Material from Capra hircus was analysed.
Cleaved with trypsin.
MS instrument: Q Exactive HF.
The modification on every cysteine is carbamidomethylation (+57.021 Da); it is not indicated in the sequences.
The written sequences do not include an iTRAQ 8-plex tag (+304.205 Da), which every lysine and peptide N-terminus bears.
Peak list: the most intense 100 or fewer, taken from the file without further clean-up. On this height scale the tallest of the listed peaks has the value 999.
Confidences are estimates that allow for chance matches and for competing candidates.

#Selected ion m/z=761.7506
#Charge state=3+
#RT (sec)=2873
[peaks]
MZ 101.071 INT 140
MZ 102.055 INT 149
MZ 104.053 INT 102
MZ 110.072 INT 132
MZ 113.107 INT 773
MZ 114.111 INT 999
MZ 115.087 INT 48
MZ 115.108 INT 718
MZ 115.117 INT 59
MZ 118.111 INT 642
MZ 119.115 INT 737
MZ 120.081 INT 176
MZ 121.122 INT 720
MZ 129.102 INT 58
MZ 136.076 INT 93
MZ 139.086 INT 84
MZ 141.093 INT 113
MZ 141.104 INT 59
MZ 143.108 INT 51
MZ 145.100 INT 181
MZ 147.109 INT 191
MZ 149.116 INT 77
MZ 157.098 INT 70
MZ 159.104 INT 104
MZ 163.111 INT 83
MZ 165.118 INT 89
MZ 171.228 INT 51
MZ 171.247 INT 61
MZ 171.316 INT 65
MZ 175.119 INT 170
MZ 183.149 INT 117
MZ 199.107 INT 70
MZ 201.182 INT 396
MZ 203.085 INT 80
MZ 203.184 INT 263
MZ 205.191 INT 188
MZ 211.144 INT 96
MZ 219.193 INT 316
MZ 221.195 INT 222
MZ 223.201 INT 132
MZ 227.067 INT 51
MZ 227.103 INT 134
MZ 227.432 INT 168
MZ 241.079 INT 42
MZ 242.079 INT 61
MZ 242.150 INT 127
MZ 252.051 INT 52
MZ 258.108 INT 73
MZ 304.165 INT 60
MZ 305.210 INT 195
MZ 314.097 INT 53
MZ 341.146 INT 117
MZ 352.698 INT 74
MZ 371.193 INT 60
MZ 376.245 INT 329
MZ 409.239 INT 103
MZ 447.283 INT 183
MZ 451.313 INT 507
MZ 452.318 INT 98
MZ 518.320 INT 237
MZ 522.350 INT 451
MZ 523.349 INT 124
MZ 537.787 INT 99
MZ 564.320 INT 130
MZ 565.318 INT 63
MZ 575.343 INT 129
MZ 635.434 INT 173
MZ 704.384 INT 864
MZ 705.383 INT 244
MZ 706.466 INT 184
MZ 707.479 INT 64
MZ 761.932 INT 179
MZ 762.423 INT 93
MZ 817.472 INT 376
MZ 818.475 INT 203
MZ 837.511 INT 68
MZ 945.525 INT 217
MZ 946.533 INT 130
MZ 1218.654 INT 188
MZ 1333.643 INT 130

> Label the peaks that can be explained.
imm Q (101.071), imm E (102.055), imm M (104.053), reporter (113.107), reporter (114.111), reporter (115.108), reporter (115.117), reporter (118.111), reporter (119.115), reporter (121.122), int MA (203.085), int LQ (242.150), int QE (258.108), cleaved tag (305.210), b1 (376.245), b2 (447.283), y1 (451.313), y1 isotope (452.318), b3 (518.320), y2 (522.350), y2 isotope (523.349), b4 (575.343), y3 (635.434), b5 (704.384), b5 isotope (705.383), y4 (706.466), b6 (817.472), b6 isotope (818.475), y5 (837.511), b7 (945.525), b7 isotope (946.533), b11 (1333.643)

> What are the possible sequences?
AAAGELQEDSGLMALAK, firm, 99%

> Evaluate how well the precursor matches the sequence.
From the calculated m/z, 761.7540, an error of -4.5 ppm follows.

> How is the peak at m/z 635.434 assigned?
m/z 635.434 corresponds to y3, i.e. the last 3 residues (LAK), charge 1+.

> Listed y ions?
y1, y2, y3, y4 and y5.